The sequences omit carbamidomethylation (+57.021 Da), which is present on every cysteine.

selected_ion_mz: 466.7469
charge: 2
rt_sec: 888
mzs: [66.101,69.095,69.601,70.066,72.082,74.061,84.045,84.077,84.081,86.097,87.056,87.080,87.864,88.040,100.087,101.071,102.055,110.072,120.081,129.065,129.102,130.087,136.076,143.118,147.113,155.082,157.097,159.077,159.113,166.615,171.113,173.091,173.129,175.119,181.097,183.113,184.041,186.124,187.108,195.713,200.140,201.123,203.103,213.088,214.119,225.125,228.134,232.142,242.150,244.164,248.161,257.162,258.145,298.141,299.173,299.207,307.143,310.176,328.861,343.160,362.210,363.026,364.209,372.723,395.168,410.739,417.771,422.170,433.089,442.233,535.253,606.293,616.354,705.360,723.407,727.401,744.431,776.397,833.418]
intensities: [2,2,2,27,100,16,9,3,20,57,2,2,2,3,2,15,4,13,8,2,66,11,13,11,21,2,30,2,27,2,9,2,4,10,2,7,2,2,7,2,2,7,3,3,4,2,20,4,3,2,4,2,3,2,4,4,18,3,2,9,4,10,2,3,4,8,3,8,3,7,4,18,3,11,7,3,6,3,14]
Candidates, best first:
1) VGAVALDCK - confident, 99%
PTMs: only the fixed ones
Chemical formula: C39H69N11O13S
Share of listed intensity explained: 61%
Cleavages seen: 8 of 8
From protein: Isoaspartyl peptidase/L-asparaginase (ASRGL1, Q7L266)
Observed mass: 931.479 Da
Labelled peaks: {"147.113": "y1", "307.143": "y2", "422.170": "y3", "535.253": "y4", "606.293": "y5", "705.360": "y6", "776.397": "y7", "833.418": "y8", "157.097": "b2", "228.134": "b3", "130.087": "y1-NH3", "129.102": "a2", "200.140": "a3", "101.071": "internal GA-CO", "129.065": "internal GA", "143.118": "internal AV-CO", "171.113": "internal AV", "242.150": "internal AVA", "299.173": "internal GAVA", "72.082": "immonium V", "84.081": "immonium K-NH3", "86.097": "immonium L/I", "88.040": "immonium D"}

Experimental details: Sample from Homo sapiens. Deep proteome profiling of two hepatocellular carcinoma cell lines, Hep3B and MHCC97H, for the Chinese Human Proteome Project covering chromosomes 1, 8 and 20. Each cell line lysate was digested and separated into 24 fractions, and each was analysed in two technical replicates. Sample details: run type: fraction series; strain: Hep3B; material: cells; health: hepatocellular carcinoma; method: Q Exactive, data-dependent LC-MS/MS; fraction: fraction 23. Fragmentation technique: HCD.